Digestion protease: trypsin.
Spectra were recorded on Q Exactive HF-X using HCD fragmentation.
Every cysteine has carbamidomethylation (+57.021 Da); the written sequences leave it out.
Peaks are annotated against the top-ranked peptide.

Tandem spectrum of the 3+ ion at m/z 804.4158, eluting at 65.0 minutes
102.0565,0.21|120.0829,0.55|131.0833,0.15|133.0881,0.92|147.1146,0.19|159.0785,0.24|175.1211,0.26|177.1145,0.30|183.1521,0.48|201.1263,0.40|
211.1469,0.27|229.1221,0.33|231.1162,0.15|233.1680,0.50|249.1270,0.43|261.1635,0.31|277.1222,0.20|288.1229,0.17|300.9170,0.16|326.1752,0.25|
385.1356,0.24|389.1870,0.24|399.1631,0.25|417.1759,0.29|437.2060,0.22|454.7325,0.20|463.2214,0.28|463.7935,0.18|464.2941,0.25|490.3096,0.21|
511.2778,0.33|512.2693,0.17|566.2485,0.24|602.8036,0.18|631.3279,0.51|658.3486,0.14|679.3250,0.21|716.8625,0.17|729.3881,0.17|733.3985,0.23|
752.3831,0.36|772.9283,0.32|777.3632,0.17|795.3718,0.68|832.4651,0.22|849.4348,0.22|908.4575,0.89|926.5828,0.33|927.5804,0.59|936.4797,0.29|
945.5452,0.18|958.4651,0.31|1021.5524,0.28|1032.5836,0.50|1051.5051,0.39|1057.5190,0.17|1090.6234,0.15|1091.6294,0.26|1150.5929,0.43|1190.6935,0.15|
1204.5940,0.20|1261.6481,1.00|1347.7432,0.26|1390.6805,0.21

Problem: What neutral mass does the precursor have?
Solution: 2410.226 Da, where the mass equals 3 times (m/z − 1.00728).

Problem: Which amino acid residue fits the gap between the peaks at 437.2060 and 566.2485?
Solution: The difference is 129.0425, which corresponds to glutamate (E), residue mass 129.0426.

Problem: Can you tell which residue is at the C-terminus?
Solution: Arginine, symbol R.

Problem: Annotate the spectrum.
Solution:
| m/z | ion |
|---|---|
| 1261.6481 | y11 |
| 908.4575 | b8 |
| 795.3718 | b7 |
| 631.3279 | y11++ |
| 1150.5929 | b10 |
| 1051.5051 | y9 |
| 752.3831 | y13++ |
| 511.2778 | b9++ |
| 936.4797 | y8 |
| 1021.5524 | b9 |
| 175.1211 | y1 |
| 326.1752 | internal PLD |
| 389.1870 | b7-H2O++ |
| 566.2485 | y4 |
| 437.2060 | y3 |
| 849.4348 | y7 |
| 1390.6805 | y12 |
| 679.3250 | y5 |
| 102.0565 | Imm-E |
| 454.7325 | b8++ |
| 729.3881 | b13-H2O++ |
| 777.3632 | b7-H2O |

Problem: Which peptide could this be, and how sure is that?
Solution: HLDNESVLIEPLDSGLLEMMR - 0.99
Likely also present: FLSDISLVDQPFVK, 2+, precursor 804.45. Ions: y1 147.1146, b2 261.1635, b4 463.2214, y4 490.3096, y6 733.3985, y7 832.4651, y8 945.5452, y9 1032.5836